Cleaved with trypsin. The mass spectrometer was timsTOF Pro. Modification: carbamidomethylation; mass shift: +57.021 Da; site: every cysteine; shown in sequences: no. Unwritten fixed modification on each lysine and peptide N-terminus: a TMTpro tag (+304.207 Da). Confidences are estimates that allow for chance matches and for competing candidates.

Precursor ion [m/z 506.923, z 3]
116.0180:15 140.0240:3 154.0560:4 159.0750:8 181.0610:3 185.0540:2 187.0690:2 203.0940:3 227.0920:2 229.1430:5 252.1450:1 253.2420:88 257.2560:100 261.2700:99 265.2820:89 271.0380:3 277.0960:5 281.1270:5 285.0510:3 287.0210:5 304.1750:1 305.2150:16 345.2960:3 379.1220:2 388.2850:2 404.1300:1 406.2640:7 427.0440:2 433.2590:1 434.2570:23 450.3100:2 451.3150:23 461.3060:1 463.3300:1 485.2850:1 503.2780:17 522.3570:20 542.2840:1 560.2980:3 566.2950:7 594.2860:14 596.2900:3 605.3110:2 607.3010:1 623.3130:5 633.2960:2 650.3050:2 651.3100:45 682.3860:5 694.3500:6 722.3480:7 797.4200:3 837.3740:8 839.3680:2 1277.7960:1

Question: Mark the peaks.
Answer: 651.3100 = b3 | 451.3150 = y1 | 434.2570 = b1 | 522.3570 = y2 | 305.2150 = whole tag | 594.2860 = b2 | 837.3740 = b5 | 566.2950 = a2 | 722.3480 = b4 | 406.2640 = a1 | 694.3500 = a4 | 623.3130 = a3 | 682.3860 = y3 | 797.4200 = y4 | 633.2960 = b3-18

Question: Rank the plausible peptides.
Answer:
1) ECGADCAK | 99%

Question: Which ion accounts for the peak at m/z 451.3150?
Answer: m/z 451.3150 represents y1, namely the last residue (K), charge 1+.

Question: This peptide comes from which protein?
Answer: N-acetylneuraminate-9-phosphate synthase (I79_006290, G3H7F9), residues 45 to 52; it is shared, with other genes numbering 1.